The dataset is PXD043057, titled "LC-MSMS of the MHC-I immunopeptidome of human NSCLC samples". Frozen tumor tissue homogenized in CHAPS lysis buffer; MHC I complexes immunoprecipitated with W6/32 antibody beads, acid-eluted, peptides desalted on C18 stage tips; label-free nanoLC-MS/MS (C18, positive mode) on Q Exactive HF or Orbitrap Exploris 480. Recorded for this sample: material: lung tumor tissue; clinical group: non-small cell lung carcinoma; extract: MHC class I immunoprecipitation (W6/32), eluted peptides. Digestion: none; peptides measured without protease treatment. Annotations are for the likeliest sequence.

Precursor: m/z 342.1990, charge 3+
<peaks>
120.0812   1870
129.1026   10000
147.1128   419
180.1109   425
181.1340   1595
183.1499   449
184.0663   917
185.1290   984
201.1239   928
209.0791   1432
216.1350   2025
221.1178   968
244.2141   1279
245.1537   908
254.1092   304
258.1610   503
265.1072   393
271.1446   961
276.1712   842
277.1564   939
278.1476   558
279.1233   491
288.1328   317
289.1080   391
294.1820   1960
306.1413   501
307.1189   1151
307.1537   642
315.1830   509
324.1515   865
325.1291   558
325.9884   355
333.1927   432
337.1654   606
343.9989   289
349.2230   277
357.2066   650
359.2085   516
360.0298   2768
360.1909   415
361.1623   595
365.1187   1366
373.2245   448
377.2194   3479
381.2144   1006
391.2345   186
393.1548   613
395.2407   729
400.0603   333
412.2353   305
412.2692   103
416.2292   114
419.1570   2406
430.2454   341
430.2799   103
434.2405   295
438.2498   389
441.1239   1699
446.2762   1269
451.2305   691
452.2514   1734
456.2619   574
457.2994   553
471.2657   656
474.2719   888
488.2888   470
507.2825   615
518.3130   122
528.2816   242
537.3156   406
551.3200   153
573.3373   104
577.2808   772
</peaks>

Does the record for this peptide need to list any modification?
No, nothing to report.

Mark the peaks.
294.1820 = y2 +KF; 381.2144 = y3 +S; 452.2514 = y4 +A; 551.3200 = y5 +V; 276.1712 = b2 +KF; 377.2194 = b3 +T; 474.2719 = b4 +P; 573.3373 = b5 +V; 277.1564 = y2-NH3; 434.2405 = y4-H2O; 258.1610 = b2-H2O; 359.2085 = b3-H2O; 360.1909 = b3-NH3; 180.1109 = b3-H2O++; 456.2619 = b4-H2O; 357.2066 = b7-H2O++; 349.2230 = a3; 446.2762 = a4; 120.0812 = immonium F

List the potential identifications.
KFTPVASKF
Match probability: 0.99

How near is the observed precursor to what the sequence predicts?
Computed m/z 342.1990, giving -0.1 ppm error.

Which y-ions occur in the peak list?
y2, y3, y4 and y5.